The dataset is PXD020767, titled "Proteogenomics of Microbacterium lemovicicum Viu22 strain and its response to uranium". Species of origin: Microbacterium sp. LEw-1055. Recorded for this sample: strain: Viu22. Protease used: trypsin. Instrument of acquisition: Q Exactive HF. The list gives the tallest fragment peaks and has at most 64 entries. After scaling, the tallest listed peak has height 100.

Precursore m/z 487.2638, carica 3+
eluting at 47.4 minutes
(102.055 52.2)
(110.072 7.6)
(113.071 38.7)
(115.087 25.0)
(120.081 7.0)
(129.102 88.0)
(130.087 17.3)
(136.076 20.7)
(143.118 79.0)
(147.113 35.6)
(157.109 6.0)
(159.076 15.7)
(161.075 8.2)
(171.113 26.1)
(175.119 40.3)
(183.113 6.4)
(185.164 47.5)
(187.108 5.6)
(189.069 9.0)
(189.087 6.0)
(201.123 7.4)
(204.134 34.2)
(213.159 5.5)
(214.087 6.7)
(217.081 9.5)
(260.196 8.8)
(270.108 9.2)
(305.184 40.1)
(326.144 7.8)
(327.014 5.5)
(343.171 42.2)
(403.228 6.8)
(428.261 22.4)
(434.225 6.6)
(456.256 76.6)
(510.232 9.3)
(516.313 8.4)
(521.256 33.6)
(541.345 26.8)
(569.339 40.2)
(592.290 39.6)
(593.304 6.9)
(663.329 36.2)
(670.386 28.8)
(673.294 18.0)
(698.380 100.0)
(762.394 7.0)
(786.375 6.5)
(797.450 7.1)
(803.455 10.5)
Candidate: RGELIEVAASETGK, probability 99%
PTMs: none; Elemental formula: C61H106N18O23; Calculated monoisotopic mass: 1458.7678 Da; Precursor error: +1.2 ppm; Share of listed intensity explained: 73%; Backbone bonds with an ion: 11 of 13; Measured neutral mass: 1458.770 Da; Order not fixed by the main ion series: R1-E3
Fragment annotation: 147.113 = y1; 204.134 = y2; 305.184 = y3; 434.225 = y4; 521.256 = y5; 592.290 = y6; 663.329 = y7; 762.394 = y8; 343.171 = b3; 456.256 = b4; 569.339 = b5; 698.380 = b6; 797.450 = b7; 129.102 = y1-H2O; 130.087 = y1-NH3; 187.108 = y2-NH3; 326.144 = b3-NH3; 428.261 = a4; 541.345 = a5; 670.386 = a6; 143.118 = VA-CO internal; 159.076 = AS internal; 171.113 = VA internal; 189.087 = SE-CO internal; 217.081 = SE internal; 102.055 = imm E